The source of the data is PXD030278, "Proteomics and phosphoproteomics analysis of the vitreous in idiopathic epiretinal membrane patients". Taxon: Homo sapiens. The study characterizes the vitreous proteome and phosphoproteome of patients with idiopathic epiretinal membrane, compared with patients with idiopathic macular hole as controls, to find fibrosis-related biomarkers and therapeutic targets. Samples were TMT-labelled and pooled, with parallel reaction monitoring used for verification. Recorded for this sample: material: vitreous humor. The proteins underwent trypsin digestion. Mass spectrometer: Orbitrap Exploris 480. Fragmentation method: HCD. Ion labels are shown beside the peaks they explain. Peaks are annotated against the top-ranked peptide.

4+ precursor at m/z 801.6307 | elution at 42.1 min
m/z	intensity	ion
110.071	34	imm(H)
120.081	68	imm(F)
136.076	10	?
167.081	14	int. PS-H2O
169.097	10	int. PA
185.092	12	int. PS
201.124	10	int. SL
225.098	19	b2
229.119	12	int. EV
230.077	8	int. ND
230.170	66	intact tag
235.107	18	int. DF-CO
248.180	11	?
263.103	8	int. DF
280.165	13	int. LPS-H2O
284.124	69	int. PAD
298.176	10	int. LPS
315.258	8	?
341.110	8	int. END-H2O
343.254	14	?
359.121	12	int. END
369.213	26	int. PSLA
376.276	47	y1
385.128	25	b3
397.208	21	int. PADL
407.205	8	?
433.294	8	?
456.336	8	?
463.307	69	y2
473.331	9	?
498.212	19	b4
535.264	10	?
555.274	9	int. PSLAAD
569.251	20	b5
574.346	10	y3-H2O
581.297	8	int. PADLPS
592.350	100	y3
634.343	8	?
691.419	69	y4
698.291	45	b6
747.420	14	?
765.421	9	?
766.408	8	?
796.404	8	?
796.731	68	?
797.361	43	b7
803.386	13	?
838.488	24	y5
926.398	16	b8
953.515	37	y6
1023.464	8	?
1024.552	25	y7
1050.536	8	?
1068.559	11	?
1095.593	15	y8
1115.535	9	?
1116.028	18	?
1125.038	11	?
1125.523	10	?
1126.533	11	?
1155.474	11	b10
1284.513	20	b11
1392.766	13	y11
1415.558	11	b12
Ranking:
1. SHC(+57.02)IAEVENDEMPADLPSLAADFVESK(+229.16) (confidence 99%)
Formula: C134[13C]4H216N33[15N]O49S2
Mass error: -2.0 ppm
Intensity explained: 78%
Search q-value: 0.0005
From protein: Albumin (ALB, P02768)
Residues: 311-337